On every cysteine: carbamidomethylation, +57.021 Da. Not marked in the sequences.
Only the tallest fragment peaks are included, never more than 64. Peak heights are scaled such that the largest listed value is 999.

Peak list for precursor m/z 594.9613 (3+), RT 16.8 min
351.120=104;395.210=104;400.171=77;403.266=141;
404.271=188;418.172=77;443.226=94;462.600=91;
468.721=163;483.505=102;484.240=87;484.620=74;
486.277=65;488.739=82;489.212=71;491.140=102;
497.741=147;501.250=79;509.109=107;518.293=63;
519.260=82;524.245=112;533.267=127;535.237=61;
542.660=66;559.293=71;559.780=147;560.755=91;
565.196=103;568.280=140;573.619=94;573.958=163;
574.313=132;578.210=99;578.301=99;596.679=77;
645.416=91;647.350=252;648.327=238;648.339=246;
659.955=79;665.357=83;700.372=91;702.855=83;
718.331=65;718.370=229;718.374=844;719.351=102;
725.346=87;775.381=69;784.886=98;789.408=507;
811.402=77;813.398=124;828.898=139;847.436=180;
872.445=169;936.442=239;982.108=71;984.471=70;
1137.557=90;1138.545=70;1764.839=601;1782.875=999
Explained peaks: 403.266 is y4+, 518.293 is y5+, 718.374 is y7+, 789.408 is y8+, 395.210 is y8++, 936.442 is y9+, 468.721 is y9++, 568.280 is y11++, 648.339 is b6+, 847.436 is b8+, 497.741 is b9++, 700.372 is y7-H2O+, 872.445 is y9-CH4SO+, 725.346 is y14-NH3++, 775.381 is y15-H2O++, 559.293 is b5-H2O+, 488.739 is b9-H2O++, 524.245 is b10-H2O++, 1782.875 is p+
Peptide: KSTPYAAQM(+15.99)AAEDAGKK (confidence 0.90)
Modifications: oxidation on M9
Cleavages seen: 6 of 16
Protein match: Small ribosomal subunit protein uS11 (rpsK, B8H4F7)
Observed mass: 1781.862 Da
Order not fixed by the main ion series: K1-A6, A7-Q8, A11-E12, A14-K17

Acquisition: Source species: Caulobacter vibrioides NA1000. The proteins underwent trypsin digestion. The measurements were made on timsTOF Pro.